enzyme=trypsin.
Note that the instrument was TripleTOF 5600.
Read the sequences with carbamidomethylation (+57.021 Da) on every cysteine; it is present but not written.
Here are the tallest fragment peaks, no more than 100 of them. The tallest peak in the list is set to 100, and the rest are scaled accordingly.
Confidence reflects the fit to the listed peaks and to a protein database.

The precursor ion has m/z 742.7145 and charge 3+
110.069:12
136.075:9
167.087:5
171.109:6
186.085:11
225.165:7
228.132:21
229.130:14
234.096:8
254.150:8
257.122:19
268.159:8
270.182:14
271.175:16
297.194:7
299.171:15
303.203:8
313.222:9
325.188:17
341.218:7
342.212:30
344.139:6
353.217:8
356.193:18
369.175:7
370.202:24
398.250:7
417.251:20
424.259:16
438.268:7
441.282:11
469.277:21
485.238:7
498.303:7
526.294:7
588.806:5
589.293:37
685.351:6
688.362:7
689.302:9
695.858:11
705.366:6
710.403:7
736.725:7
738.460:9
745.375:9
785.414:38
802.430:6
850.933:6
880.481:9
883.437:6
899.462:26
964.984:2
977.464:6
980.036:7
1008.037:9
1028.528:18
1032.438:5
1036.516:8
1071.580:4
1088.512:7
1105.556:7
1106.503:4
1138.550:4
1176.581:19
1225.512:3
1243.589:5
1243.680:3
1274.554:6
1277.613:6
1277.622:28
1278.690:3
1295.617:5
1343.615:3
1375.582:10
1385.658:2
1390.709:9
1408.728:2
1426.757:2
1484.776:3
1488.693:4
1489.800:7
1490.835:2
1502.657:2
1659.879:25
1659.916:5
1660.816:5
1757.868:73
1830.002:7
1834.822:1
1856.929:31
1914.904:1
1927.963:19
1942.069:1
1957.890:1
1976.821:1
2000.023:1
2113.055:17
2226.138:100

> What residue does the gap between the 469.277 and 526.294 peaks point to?
The gap amounts to 57.017; the matching residue is glycine (G) at residue mass 57.021.

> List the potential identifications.
LGGAAVGLVITAS[Phospho]HNPVGDNGVK - 99%

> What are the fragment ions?
110.069 imm. H, 171.109 b(2), 186.085 int(GGA), 228.132 b(3), 254.150 int(PVG), 257.122 int(GGAA), 270.182 int(VGL), 271.175 a(4), 299.171 b(4), 303.203 y(3), 341.218 int(AVGL), 342.212 a(5), 369.175 int(PVGD), 370.202 b(5), 417.251 y(4), 441.282 a(6), 469.277 b(6), 498.303 a(7), 526.294 b(7), 589.293 y(6), 688.362 y(7), 695.858 y(14)-98^2+, 736.725 prec-18^3+, 738.460 b(9), 785.414 y(8), 850.933 y(16)^2+, 899.462 y(9), 1008.037 y(22)-98^2+, 1028.528 y(21)^2+, 1036.516 y(10), 1105.556 y(11)-98, 1176.581 y(12)-98, 1274.554 y(12), 1277.622 y(13)-98, 1375.582 y(13), 1390.709 y(14)-98, 1488.693 y(14), 1489.800 y(15)-98, 1659.879 y(17)-98, 1757.868 y(17), 1830.002 y(19)-98, 1856.929 y(18), 1927.963 y(19), 2113.055 y(22), 2226.138 prec

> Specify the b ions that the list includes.
b2, b3, b4, b5, b6, b7 and b9.

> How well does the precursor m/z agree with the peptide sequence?
Expected m/z 742.7141; deviation +0.5 ppm.